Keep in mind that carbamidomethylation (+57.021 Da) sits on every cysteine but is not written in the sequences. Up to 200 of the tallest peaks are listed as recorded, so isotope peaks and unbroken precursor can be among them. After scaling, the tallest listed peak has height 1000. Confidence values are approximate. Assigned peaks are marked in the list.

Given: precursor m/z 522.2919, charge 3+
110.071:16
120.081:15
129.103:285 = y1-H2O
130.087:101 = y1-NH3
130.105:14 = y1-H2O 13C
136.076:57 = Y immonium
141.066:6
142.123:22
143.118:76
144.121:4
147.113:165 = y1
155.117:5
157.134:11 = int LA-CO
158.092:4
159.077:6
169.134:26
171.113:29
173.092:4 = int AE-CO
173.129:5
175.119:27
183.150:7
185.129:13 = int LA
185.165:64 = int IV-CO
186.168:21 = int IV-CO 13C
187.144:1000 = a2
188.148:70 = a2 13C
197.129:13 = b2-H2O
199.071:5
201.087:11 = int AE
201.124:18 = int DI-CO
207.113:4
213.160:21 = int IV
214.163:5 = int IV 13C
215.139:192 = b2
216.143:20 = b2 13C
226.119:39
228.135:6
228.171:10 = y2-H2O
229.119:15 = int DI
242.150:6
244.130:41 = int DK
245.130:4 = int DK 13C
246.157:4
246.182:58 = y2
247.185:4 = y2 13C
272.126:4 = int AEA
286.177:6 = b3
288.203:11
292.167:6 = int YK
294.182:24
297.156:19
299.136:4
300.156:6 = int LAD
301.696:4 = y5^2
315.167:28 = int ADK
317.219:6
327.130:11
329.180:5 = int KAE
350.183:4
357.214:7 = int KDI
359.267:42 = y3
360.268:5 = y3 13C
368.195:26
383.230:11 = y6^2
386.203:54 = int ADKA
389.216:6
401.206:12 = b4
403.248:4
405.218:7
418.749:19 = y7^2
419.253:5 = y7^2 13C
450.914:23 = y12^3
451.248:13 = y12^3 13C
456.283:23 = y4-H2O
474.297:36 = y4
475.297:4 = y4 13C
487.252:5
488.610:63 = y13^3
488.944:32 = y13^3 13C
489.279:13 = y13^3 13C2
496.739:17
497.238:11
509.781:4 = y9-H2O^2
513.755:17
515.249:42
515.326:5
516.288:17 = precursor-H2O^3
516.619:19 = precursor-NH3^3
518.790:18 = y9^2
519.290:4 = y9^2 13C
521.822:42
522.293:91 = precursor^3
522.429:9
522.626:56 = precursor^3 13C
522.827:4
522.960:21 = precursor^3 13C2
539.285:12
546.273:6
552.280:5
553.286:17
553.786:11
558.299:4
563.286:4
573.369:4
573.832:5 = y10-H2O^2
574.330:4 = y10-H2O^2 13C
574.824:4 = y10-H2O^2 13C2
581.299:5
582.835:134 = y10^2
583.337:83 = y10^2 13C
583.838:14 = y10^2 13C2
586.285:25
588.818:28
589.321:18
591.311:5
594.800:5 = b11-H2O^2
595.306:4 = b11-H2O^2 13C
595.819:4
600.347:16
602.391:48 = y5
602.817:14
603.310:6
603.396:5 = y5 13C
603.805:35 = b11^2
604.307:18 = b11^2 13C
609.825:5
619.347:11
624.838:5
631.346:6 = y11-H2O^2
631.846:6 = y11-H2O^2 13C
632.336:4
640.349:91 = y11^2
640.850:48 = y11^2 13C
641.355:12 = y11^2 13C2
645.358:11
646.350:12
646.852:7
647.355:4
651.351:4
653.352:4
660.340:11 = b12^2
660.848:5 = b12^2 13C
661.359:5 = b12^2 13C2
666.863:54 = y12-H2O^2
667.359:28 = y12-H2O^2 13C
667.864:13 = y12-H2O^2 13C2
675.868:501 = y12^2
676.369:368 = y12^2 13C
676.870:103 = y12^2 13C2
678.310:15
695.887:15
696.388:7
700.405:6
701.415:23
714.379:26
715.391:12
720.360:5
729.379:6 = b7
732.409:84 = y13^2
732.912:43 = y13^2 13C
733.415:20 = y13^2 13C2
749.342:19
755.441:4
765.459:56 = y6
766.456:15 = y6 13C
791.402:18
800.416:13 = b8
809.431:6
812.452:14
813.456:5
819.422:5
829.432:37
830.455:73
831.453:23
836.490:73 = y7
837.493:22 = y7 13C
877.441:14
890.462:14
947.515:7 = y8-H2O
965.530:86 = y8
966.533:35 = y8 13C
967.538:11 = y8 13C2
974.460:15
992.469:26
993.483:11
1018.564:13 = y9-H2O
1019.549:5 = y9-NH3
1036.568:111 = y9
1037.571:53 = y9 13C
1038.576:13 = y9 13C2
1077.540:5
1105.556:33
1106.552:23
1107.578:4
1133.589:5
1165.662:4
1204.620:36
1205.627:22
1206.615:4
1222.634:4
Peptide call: TLADKAEAYKDIVK [99%]
Modifications: none
Error: +1.9 ppm
Share of listed intensity explained: 79%
Bonds covered: 13 of 13
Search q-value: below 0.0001
Protein: Fumarate hydratase class II (fumC, Q7N4H8)
Residues: 170-183
Observed mass: 1563.854 Da
Residues whose order the peaks leave open: none

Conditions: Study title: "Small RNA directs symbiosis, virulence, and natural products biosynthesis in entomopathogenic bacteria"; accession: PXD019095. Sample origin: Photorhabdus laumondii. Digest: trypsin. Instrument of acquisition: Q Exactive.